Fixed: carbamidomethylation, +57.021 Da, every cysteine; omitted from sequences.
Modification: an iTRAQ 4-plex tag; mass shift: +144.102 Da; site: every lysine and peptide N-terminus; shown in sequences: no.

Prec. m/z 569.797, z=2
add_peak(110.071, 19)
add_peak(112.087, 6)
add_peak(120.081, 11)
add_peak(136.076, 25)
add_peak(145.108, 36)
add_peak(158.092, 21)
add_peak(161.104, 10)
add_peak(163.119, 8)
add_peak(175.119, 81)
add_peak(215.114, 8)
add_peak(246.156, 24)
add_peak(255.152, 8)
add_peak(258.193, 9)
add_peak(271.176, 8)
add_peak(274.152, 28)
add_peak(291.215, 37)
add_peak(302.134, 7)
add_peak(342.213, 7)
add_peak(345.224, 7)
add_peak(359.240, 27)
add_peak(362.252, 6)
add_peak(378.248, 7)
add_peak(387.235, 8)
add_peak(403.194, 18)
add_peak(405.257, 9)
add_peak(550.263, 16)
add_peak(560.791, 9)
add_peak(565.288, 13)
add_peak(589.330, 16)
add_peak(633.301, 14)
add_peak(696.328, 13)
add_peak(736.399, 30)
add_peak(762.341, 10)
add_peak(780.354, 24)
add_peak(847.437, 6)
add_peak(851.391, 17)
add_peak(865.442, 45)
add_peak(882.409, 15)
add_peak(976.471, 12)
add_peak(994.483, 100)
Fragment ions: {"175.119": "y1 +R", "359.240": "y3 +AL", "589.330": "y5 +TE", "736.399": "y6 +F", "865.442": "y7 +E", "274.152": "b1 +E", "403.194": "b2 +E", "550.263": "b3 +F", "780.354": "b5 +TE", "851.391": "b6 +A", "158.092": "y1-NH3", "271.176": "y2-NH3", "342.213": "y3-NH3", "847.437": "y7-H2O", "633.301": "b4-H2O", "762.341": "b5-H2O", "246.156": "a1", "560.791": "p-H2O^2", "302.134": "int(TEA)", "112.087": "immonium R-NH3", "120.081": "immonium F", "145.108": "whole tag"}
Proposed sequence: EEFTEALR (prob. 99%)
Modifications: only the fixed ones
Formula: C47[13C]3H79N12[15N]O17
Calculated monoisotopic mass: 1137.5788 Da
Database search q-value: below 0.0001
Source protein: Tripeptidyl-peptidase 2 (Tpp2, Q64514)
Protein positions: 1032-1039
Protein's organism: Mus musculus
Observed mass: 1137.579 Da
Order not shown by the fragments: T4-E5

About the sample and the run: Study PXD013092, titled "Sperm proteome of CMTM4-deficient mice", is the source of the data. The sample originates from Mus musculus. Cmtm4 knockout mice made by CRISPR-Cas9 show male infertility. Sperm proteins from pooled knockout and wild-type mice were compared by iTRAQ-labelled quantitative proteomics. Sample conditions: material: sperm; itraq mix: Cmtm4 knockout and wild type. Cleaved with trypsin. Tandem mass spectra were obtained on Q Exactive.